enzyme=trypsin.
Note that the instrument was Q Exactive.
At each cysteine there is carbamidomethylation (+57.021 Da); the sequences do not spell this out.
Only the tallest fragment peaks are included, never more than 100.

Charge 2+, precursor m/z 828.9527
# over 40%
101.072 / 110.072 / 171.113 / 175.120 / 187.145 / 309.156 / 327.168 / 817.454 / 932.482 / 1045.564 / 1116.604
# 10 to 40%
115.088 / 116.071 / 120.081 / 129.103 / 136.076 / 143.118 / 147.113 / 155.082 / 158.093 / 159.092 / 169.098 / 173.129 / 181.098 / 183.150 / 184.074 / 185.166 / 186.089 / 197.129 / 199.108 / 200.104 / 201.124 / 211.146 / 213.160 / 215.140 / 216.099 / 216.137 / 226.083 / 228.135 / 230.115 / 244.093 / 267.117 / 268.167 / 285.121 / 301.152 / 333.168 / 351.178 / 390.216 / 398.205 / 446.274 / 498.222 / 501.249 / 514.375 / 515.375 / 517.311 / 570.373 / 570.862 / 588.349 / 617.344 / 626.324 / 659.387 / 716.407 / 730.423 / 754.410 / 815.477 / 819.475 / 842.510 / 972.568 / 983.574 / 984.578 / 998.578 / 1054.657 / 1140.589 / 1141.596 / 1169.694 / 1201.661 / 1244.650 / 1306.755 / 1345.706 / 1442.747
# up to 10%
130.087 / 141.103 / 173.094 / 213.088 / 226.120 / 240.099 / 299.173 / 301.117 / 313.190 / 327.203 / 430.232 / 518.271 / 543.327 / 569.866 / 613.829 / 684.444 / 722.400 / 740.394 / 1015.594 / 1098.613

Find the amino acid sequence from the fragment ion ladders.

The precursor, m/z 828.9527 with charge state 2+, has neutral mass 1655.891 Da.

y ions in order from the C-terminus, measured from water plus a proton (19.018):
y1 175.120: +156.102 = R
y ion 446.274: +271.154 = a gap that this step does not resolve
y ion 517.311: +71.037 = A
y ion 588.349: +71.038 = A
y ion 659.387: +71.038 = A
y ion 730.423: +71.036 = A
y ion 817.454: +87.031 = S
y ion 932.482: +115.028 = D
y ion 1045.564: +113.082 = L/I
y ion 1116.604: +71.040 = A
y ion 1244.650: +128.046 = Q
y ion 1345.706: +101.056 = T
Last y -> MH+ (whole peptide): 311.19 = a gap that this step does not resolve

Beginning at a proton (1.007), read the b ions from the N-terminus:
b2 215.140: +214.133 = possibly L/I + T
b ion 1140.589: +925.449 = a gap that this step does not resolve

Between the cleavages of b 215.140 and y 1345.706, by the precursor mass: 97.06 = P

Result: <gap 214.133>PTQALDSAAAA<gap 271.154>R, incomplete where a mass is shown. Any L could be I.

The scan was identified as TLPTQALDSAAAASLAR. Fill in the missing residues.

214.133 Da is TL, whose residues add up to 214.132.
271.154 Da is SLA, whose residues add up to 271.153.
Calculated mass 1655.884 Da; observed 1655.891 Da.

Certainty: 0.99
Fragment matches: 101.072 = Imm-Q, 158.093 = y1-NH3, 175.120 = y1, 187.145 = a2, 197.129 = b2-H2O, 215.140 = b2, 230.115 = int(SAA), 301.152 = int(TQA), 309.156 = int(PTQ-H2O), 313.190 = int(QAL), 327.168 = int(PTQ), 398.205 = int(PTQA), 446.274 = y4, 517.311 = y5, 588.349 = y6, 613.829 = y13-H2O++, 659.387 = y7, 730.423 = y8, 817.454 = y9, 932.482 = y10, 1045.564 = y11, 1116.604 = y12, 1140.589 = b12, 1141.596 = b12 isotope, 1244.650 = y13, 1345.706 = y14